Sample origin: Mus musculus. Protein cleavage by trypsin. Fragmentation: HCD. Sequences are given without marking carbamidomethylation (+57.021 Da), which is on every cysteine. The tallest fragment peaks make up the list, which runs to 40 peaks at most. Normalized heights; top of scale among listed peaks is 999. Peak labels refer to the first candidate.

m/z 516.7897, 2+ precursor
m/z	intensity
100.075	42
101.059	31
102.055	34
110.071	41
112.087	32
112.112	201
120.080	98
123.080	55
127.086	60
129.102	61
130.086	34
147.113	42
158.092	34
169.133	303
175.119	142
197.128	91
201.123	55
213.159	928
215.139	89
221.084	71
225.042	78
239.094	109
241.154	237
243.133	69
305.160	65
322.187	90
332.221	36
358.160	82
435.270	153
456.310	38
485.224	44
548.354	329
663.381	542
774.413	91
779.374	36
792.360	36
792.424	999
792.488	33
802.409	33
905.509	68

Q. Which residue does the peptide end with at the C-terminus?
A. R (arginine).

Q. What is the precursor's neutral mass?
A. 1031.565 Da, obtained as 2 × (m/z − 1.00728).

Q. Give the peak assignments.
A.
ion	m/z
y1	175.119
y2	322.187
y3	435.270
y4	548.354
y5	663.381
y6	792.424
y7	905.509
b2	241.154
b4	485.224
y1-NH3	158.092
y2-NH3	305.160
y6-H2O	774.413
a1	100.075
a2	213.159
int(LE-CO)	215.139
int(LE)	243.133
int(LED)	358.160
immonium E	102.055
immonium R-NH3	112.087
immonium F	120.080

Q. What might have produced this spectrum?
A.
  (+26)-TLEDILFR [highly likely]

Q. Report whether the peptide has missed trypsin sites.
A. No site was missed.

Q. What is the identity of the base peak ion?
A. Ion y6 is the peak at m/z 792.424: the last 6 residues (EDILFR), charge 1+.